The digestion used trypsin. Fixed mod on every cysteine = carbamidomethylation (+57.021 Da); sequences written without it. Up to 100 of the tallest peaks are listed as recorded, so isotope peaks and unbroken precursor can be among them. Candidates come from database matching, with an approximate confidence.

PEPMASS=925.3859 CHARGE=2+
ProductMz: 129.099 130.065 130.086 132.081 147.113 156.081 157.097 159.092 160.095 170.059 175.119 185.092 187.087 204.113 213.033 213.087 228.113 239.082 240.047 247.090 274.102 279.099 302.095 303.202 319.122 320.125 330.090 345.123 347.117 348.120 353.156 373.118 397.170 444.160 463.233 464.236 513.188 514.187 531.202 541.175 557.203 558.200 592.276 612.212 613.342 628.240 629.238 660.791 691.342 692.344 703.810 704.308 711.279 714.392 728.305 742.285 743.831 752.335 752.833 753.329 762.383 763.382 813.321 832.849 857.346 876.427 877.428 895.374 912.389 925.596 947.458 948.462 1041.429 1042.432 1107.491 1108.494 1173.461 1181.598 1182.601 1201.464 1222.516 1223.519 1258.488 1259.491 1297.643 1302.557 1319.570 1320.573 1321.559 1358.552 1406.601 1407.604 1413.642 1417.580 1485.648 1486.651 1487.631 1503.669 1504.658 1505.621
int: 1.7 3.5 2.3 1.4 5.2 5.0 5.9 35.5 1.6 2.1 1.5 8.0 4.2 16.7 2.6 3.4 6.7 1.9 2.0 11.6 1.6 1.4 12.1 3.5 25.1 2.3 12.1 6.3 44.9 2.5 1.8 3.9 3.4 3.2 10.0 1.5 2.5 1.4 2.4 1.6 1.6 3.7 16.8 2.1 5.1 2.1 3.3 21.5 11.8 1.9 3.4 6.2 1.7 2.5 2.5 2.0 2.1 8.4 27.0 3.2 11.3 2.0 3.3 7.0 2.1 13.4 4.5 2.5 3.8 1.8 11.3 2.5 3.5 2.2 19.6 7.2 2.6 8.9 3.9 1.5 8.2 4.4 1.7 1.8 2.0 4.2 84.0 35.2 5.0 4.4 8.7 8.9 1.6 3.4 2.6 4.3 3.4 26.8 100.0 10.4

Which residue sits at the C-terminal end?
K (lysine).

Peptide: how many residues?
Peptide length = 16 residues.

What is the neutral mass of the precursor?
1848.757 Da. Working: subtract the proton mass 1.00728 from the m/z, then multiply by 2.

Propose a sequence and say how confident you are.
#1 WCPSPDCANAVECGVK - 99%

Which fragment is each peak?
147.113 y1 | 303.202 y3 | 463.233 y4 | 592.276 y5 | 691.342 y6 | 762.383 y7 | 876.427 y8 | 947.458 y9 | 1107.491 y10 | 1222.516 y11 | 1319.570 y12 | 1406.601 y13 | 703.810 y13^2 | 1503.669 y14 | 752.335 y14^2 | 347.117 b2 | 531.202 b4 | 1258.488 b11 | 130.086 y1-NH3 | 1302.557 y12-NH3 | 1485.648 y14-H2O | 513.188 b4-H2O | 319.122 a2 | 157.097 GV internal | 185.092 PS internal | 213.087 PD internal | 345.123 CPS internal | 373.118 PDC internal | 397.170 PSPD internal | 557.203 PSPDC internal | 558.200 PDCAN internal | 628.240 PSPDCA internal | 629.238 PDCANA internal | 159.092 Imm-W | 160.095 Imm-W isotope | 320.125 a2 isotope | 348.120 b2 isotope | 464.236 y4 isotope | 514.187 b4-H2O isotope | 692.344 y6 isotope | 763.382 y7 isotope | 877.428 y8 isotope | 948.462 y9 isotope | 1108.494 y10 isotope | 1223.519 y11 isotope | 1259.491 b11 isotope | 1320.573 y12 isotope | 1407.604 y13 isotope | 1486.651 y14-H2O isotope

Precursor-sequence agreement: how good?
With a calculated m/z of 925.3869, the error comes to -1.1 ppm.

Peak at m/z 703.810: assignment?
The peak at m/z 703.810 belongs to y13^2, i.e. the last 13 residues (SPDCANAVECGVK), charge 2+.